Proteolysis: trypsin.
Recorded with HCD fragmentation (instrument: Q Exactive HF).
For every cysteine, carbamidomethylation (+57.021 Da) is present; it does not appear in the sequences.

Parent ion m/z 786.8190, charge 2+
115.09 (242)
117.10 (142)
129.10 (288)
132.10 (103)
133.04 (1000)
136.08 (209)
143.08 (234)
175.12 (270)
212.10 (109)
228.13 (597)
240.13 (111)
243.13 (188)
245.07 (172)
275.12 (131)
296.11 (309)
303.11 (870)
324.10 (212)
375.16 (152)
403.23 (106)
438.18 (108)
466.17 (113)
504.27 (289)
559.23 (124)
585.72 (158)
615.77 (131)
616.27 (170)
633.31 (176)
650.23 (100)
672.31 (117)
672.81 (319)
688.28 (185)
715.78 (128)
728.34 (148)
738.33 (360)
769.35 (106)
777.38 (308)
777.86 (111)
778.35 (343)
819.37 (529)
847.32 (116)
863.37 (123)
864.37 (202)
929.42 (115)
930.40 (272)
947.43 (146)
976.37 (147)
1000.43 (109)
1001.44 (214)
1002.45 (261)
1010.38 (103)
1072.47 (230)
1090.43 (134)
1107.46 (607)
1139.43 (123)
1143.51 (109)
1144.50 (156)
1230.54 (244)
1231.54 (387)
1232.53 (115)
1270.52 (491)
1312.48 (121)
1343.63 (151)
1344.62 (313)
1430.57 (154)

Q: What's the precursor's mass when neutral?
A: 1571.623 Da [(m/z − 1.00728) × 2].

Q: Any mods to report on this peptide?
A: Nope.

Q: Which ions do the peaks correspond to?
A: y1 +L 132.10, y4 +KDE 504.27, y5 +E 633.31, y7 +GE 819.37, y8 +Q 947.43, y9 +C 1107.46, y10 +Y 1270.52, y11^2+ +C 715.78, b2 +AA 143.08, b3 +C 303.11, b4 +Y 466.17, b11 1312.48, y2-H2O 243.13, y8-H2O 929.42, y8-NH3 930.40, y9-NH3 1090.43, a2 115.09, a3 275.12, a4 438.18, immonium C(cam) 133.04, immonium Y 136.08

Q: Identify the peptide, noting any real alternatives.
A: AACYCQGEEKDEL - 0.99

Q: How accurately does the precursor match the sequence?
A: Calculated m/z: 786.8189; error: +0.2 ppm.

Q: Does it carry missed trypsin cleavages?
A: 1 left uncut: after K10.